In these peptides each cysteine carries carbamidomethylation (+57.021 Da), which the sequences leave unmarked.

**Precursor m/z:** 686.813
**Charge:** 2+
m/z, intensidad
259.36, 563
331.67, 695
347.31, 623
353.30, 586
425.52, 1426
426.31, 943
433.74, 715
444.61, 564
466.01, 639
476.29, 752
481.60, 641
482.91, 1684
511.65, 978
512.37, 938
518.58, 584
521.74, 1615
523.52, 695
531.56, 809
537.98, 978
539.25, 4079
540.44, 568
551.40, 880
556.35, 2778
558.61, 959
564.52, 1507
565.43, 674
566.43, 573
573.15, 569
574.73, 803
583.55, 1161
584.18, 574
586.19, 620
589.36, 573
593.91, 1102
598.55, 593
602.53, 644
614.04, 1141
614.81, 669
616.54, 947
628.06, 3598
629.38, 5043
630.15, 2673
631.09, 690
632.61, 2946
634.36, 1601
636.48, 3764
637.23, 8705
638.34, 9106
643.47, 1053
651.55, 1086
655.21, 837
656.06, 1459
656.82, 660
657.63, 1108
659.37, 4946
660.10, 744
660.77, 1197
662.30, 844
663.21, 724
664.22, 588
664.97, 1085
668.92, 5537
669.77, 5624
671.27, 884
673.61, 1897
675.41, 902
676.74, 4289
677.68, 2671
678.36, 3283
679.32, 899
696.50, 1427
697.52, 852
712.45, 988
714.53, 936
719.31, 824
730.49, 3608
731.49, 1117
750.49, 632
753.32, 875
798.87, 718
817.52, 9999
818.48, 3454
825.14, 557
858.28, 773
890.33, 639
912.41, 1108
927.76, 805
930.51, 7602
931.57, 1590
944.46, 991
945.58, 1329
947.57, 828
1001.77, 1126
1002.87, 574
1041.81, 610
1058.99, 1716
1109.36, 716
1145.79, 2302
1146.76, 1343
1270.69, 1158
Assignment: INSGALSATM[Oxidation]S[Phospho]PK
ID confidence: 95%
Chemical formula: C53H94N15O23PS | Monoisotopic mass: 1371.6105 Da | Bond coverage: 6 of 12 | Protein's organism: Arabidopsis thaliana | Precursor neutral mass: 1371.611 Da | Residues whose order the peaks leave open: I1-N2, S3-G4, T9-K13
Fragment assignments: y7 = 817.52; y8 = 930.51; y5 = 659.37; y6 = 730.49; y7 13C = 818.48; b6 = 556.35; y11 = 1145.79; y8 13C = 931.57; b8-H2O = 696.50; y11 13C = 1146.76; b10-NH3 = 945.58; y9 = 1001.77; y6 13C = 731.49; b7 = 643.47; b10-H2O = 944.46; y6-H2O = 712.45; b8 = 714.53; y8++ = 466.01; y9 13C = 1002.87

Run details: The sample under study is from Arabidopsis thaliana. The mass spectrometer was LTQ Orbitrap. Fragment m/z values are accurate only to about 0.5.